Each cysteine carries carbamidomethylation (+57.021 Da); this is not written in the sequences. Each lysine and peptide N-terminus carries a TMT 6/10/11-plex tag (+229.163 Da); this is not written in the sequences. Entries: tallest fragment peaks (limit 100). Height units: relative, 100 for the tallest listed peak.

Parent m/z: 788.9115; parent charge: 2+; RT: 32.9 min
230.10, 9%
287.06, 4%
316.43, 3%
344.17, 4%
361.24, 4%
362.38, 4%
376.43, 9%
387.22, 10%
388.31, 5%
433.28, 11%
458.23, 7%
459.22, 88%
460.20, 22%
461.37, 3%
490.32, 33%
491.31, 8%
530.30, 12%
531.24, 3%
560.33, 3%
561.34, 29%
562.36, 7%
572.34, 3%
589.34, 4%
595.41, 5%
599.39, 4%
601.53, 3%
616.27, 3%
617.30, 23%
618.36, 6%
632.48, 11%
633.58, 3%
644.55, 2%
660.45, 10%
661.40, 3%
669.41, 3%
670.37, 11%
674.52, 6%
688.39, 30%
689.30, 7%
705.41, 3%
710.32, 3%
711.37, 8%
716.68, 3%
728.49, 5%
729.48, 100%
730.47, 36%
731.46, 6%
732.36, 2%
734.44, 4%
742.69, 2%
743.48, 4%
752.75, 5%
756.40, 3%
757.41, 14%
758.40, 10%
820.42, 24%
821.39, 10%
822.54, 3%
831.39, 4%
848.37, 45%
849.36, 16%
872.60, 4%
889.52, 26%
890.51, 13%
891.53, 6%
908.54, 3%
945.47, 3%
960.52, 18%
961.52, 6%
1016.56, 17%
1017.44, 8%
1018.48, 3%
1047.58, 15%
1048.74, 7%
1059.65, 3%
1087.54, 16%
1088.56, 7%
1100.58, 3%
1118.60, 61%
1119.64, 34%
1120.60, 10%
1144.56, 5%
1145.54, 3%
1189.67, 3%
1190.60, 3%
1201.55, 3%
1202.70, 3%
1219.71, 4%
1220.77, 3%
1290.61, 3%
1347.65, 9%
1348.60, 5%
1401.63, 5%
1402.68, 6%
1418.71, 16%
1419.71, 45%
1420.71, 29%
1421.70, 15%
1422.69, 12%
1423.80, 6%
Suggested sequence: GGDASACPAAGGK
Estimated probability: 99%
Mods: only the fixed ones
Formula: C59[13C]8H111N17[15N]2O22S
Monoisotopic mass: 1575.8081 Da
Backbone bonds with an ion: 12 of 12
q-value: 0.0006
Taxon: Pelagomonas calceolata
Peak annotations:
- y1, 376.43
- y2, 433.28
- y3, 490.32
- y4, 561.34
- y5, 632.48
- y6, 729.48
- y7, 889.52
- y8, 960.52
- y9, 1047.58
- y10, 1118.60
- y12, 1290.61
- b2, 344.17
- b3, 459.22
- b4, 530.30
- b5, 617.30
- b6, 688.39
- b7, 848.37
- b8, 945.47
- b9, 1016.56
- b10, 1087.54
- b11, 1144.56
- b12, 1201.55
- y10-H2O, 1100.58
- b5-H2O, 599.39
- b6-H2O, 670.37
- a5, 589.34
- a7, 820.42
- b3+i, 460.20
- y3+i, 491.31
- b4+i, 531.24
- y4+i, 562.36
- b5+i, 618.36
- y5+i, 633.58
- b6+i, 689.30
- y6+i, 730.47
- b7+i, 849.36
- y7+i, 890.51
- y8+i, 961.52
- b9+i, 1017.44
- y9+i, 1048.74
- b10+i, 1088.56
- y10+i, 1119.64
- b11+i, 1145.54

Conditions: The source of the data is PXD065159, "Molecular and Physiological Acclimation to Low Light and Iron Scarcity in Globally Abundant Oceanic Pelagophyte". Origin (species): Pelagomonas calceolata. Recorded for this sample: strain: CCMP1756; material: cells; medium: Aquil synthetic seawater; mixed conditions: iron replete, deplete and resupply at high and low light, day and night, plus pooled reference; fraction: 4. The protein sample was treated with trypsin for digestion. Setup: LTQ Orbitrap Velos, CID. The fragment scans are low resolution (about ±0.5 m/z).